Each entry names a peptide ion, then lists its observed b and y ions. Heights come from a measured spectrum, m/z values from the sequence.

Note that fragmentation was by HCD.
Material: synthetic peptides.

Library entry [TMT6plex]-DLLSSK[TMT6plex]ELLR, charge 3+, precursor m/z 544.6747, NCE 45
mz[175.119]=1.000 y1
mz[288.203]=0.090 y2
mz[345.197]=0.760 b1
mz[401.287]=0.240 y3
mz[444.297]=0.020 y5++
mz[458.281]=0.620 b2
mz[487.813]=0.030 y6++
mz[530.330]=0.070 y4
mz[531.329]=0.080 y7++
mz[551.847]=0.310 b6++
mz[571.365]=0.320 b3
mz[587.871]=0.070 y8++
mz[616.369]=0.540 b7++
mz[644.414]=0.170 y9++
mz[658.397]=0.190 b4
mz[672.911]=0.080 b8++
mz[729.453]=0.100 b9++
mz[745.429]=0.100 b5
mz[974.620]=0.040 y6
mz[1061.652]=0.100 y7
mz[1174.736]=0.030 y8
mz[1231.730]=0.010 b7

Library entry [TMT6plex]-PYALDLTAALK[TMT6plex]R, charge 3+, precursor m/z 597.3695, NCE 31
mz[175.119]=0.320 y1
mz[266.692]=0.010 y2++
mz[323.234]=0.010 y3++
mz[327.223]=0.010 b1
mz[358.753]=0.050 y4++
mz[394.271]=0.060 y5++
mz[444.795]=0.060 y6++
mz[490.286]=0.140 b2
mz[501.337]=1.000 y7++
mz[532.377]=0.030 y2
mz[558.851]=0.060 y8++
mz[561.323]=0.270 b3

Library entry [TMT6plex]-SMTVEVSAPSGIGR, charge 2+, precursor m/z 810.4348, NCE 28
mz[175.119]=0.210 y1
mz[232.140]=0.100 y2
mz[317.202]=0.500 b1
mz[402.246]=0.080 y4
mz[448.243]=0.520 b2
mz[489.278]=0.040 y5
mz[549.290]=0.500 b3
mz[586.331]=0.550 y6
mz[648.359]=0.500 b4
mz[657.368]=0.280 y7
mz[744.400]=0.580 y8
mz[777.401]=1.000 b5
mz[843.468]=0.750 y9
mz[876.470]=0.600 b6
mz[963.502]=0.370 b7
mz[972.511]=0.550 y10
mz[1034.539]=0.500 b8
mz[1071.579]=0.330 y11
mz[1172.627]=0.340 y12
mz[1218.624]=0.040 b10
mz[1275.645]=0.100 b11
mz[1303.667]=0.270 y13
mz[1388.729]=0.060 b12
mz[1445.751]=0.100 b13

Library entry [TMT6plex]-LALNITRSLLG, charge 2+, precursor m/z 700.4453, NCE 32
mz[189.123]=0.190 y2
mz[343.254]=0.420 b1
mz[414.291]=0.290 b2
mz[506.329]=0.270 b7++
mz[527.375]=0.130 b3
mz[549.845]=0.130 b8++
mz[606.387]=0.490 b9++
mz[641.418]=0.210 b4
mz[646.388]=0.100 y6
mz[662.929]=0.760 b10++
mz[754.502]=0.210 b5
mz[759.472]=0.070 y7
mz[855.550]=0.120 b6
mz[873.515]=0.270 y8
mz[986.599]=0.440 y9
mz[1057.636]=1.000 y10
mz[1211.767]=0.110 b9

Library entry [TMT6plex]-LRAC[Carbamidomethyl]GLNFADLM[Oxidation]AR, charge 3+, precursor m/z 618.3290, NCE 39
mz[175.119]=0.270 y1
mz[246.156]=0.090 y2
mz[250.181]=0.050 b2++
mz[285.700]=0.020 b3++
mz[343.254]=0.050 b1
mz[365.715]=0.010 b4++
mz[393.191]=0.020 y3
mz[394.226]=0.090 b5++
mz[450.768]=0.070 b6++
mz[499.355]=0.010 b2
mz[506.276]=0.140 y4
mz[507.789]=0.370 b7++
mz[570.393]=0.010 b3
mz[581.324]=0.210 b8++
mz[616.842]=0.140 b9++
mz[621.302]=0.050 y5
mz[674.356]=1.000 b10++
mz[692.340]=0.060 y6
mz[730.898]=0.100 b11++
mz[787.445]=0.030 b5
mz[804.415]=0.020 b12++
mz[839.408]=0.030 y7
mz[900.529]=0.020 b6
mz[1014.572]=0.050 b7
mz[1347.704]=0.010 b10

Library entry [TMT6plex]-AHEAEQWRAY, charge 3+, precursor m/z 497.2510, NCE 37
mz[182.081]=0.330 y1
mz[219.637]=0.410 b2++
mz[284.158]=0.550 b3++
mz[301.207]=0.390 b1
mz[319.677]=0.230 b4++
mz[384.198]=0.060 b5++
mz[409.219]=0.130 y3
mz[438.266]=1.000 b2
mz[448.227]=0.030 b6++
mz[567.309]=0.250 b3
mz[595.299]=0.300 y4
mz[638.346]=0.120 b4
mz[723.357]=0.460 y5
mz[767.389]=0.110 b5
mz[852.400]=0.350 y6
mz[895.447]=0.030 b6
mz[923.437]=0.350 y7
mz[1052.480]=0.060 y8

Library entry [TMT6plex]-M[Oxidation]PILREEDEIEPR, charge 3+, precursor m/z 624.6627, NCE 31
mz[175.119]=0.070 y1
mz[272.172]=1.000 y2
mz[377.206]=0.042 b1
mz[428.767]=0.014 b5++
mz[514.298]=0.070 y4
mz[557.810]=0.028 b7++
mz[587.342]=0.028 b3
mz[615.323]=0.155 b8++
mz[643.341]=0.141 y5
mz[679.845]=0.085 b9++
mz[700.427]=0.014 b4
mz[736.387]=0.056 b10++
mz[748.391]=0.127 y12++
mz[758.368]=0.042 y6
mz[800.908]=0.704 b11++
mz[887.411]=0.028 y7
mz[1016.453]=0.042 y8

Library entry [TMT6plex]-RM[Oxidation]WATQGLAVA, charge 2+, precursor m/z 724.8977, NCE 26
mz[189.123]=0.060 y2
mz[260.160]=0.010 y3
mz[510.268]=0.040 b6++
mz[538.779]=0.060 b7++
mz[595.321]=0.320 b8++
mz[630.840]=1.000 b9++
mz[659.372]=0.010 y7
mz[680.374]=0.930 b10++
mz[719.386]=0.020 b3
mz[790.423]=0.020 b4
mz[891.471]=0.020 b5
mz[1019.529]=0.020 b6
mz[1076.551]=0.020 b7
mz[1189.635]=0.040 b8
mz[1260.672]=0.070 b9

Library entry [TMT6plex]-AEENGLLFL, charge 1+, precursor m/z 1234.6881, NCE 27
mz[301.207]=0.060 b1
mz[430.250]=0.140 b2
mz[559.292]=0.180 b3
mz[673.335]=0.170 b4
mz[730.357]=0.190 b5
mz[805.445]=0.010 y7
mz[843.441]=0.780 b6
mz[934.488]=0.020 y8
mz[956.525]=1.000 b7
mz[1103.593]=0.640 b8

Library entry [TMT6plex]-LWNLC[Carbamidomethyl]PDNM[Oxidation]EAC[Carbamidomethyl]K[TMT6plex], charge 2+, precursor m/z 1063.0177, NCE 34
mz[343.254]=1.000 b1
mz[376.276]=0.410 y1
mz[529.334]=0.500 b2
mz[536.306]=0.400 y2
mz[605.276]=0.040 y8++
mz[607.344]=0.430 y3
mz[643.377]=0.790 b3
mz[685.291]=0.030 y9++
mz[736.386]=0.170 y4
mz[756.461]=0.580 b4
mz[883.422]=0.040 y5
mz[891.894]=0.010 y12++
mz[916.491]=0.700 b5
mz[997.464]=0.140 y6
mz[1112.491]=0.020 y7
mz[1128.571]=0.270 b7
mz[1209.544]=0.200 y8
mz[1242.614]=0.050 b8
mz[1369.575]=0.060 y9
mz[1482.659]=0.020 y10
mz[1518.692]=0.010 b10
mz[1596.702]=0.010 y11

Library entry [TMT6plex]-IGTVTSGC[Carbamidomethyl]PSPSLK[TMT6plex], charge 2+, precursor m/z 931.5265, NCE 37
mz[343.254]=0.440 b1
mz[376.276]=0.710 y1
mz[400.276]=0.220 b2
mz[489.360]=0.250 y2
mz[501.323]=0.590 b3
mz[576.392]=0.060 y3
mz[600.392]=0.400 b4
mz[673.445]=1.000 y4
mz[701.440]=0.280 b5
mz[760.477]=0.150 y5
mz[788.472]=0.170 b6
mz[845.493]=0.170 b7
mz[857.529]=0.750 y6
mz[1005.524]=0.380 b8
mz[1017.560]=0.100 y7
mz[1074.582]=0.160 y8
mz[1102.576]=0.010 b9
mz[1161.614]=0.230 y9
mz[1189.608]=0.170 b10
mz[1262.661]=0.180 y10
mz[1361.730]=0.040 y11
mz[1373.693]=0.050 b12
mz[1462.777]=0.020 y12
mz[1486.777]=0.030 b13
mz[1519.799]=0.100 y13

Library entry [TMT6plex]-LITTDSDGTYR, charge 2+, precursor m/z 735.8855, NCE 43
mz[175.119]=0.430 y1
mz[338.182]=0.070 y2
mz[343.254]=0.690 b1
mz[439.230]=0.030 y3
mz[456.338]=0.240 b2
mz[496.251]=1.000 y4
mz[557.386]=0.130 b3
mz[611.278]=0.060 y5
mz[658.434]=0.040 b4
mz[698.310]=0.380 y6
mz[773.461]=0.180 b5
mz[813.337]=0.030 y7
mz[860.493]=0.050 b6
mz[914.385]=0.030 y8
mz[975.520]=0.100 b7
mz[1015.433]=0.080 y9
mz[1032.541]=0.060 b8
mz[1128.517]=0.050 y10

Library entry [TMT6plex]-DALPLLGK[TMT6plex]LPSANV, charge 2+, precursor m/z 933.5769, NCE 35
mz[232.129]=0.020 y2
mz[345.197]=0.330 b1
mz[416.234]=0.810 b2
mz[487.251]=0.160 y5
mz[529.318]=1.000 b3
mz[600.335]=0.050 y6
mz[626.371]=0.080 b4
mz[633.913]=0.480 b8++
mz[669.421]=0.040 y11++
mz[690.455]=0.410 b9++
mz[738.981]=0.030 b10++
mz[739.455]=0.180 b5
mz[782.497]=0.130 b11++
mz[818.016]=0.080 b12++
mz[852.539]=0.180 b6
mz[875.037]=0.130 b13++
mz[909.561]=0.040 b7
mz[957.593]=0.040 y7
mz[1014.615]=0.190 y8
mz[1127.699]=0.100 y9
mz[1240.783]=0.020 y10
mz[1266.819]=0.060 b8
mz[1337.835]=0.340 y11
mz[1379.903]=0.050 b9
mz[1450.919]=0.020 y12
mz[1521.957]=0.020 y13

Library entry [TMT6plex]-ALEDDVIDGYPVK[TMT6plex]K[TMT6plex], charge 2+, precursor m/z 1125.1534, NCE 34
mz[301.207]=0.410 b1
mz[376.276]=0.380 y1
mz[414.291]=0.220 b2
mz[543.334]=0.270 b3
mz[658.361]=0.500 b4
mz[733.534]=0.350 y2
mz[738.963]=0.080 y9++
mz[773.388]=1.000 b5
mz[796.477]=0.090 y10++
mz[872.456]=0.460 b6
mz[929.655]=0.950 y4
mz[937.519]=0.070 b13++
mz[1092.718]=0.090 y5
mz[1100.567]=0.730 b8
mz[1149.740]=0.990 y6
mz[1157.589]=0.110 b9
mz[1264.767]=0.200 y7
mz[1320.652]=0.160 b10
mz[1377.851]=0.070 y8
mz[1476.919]=0.110 y9
mz[1591.946]=0.080 y10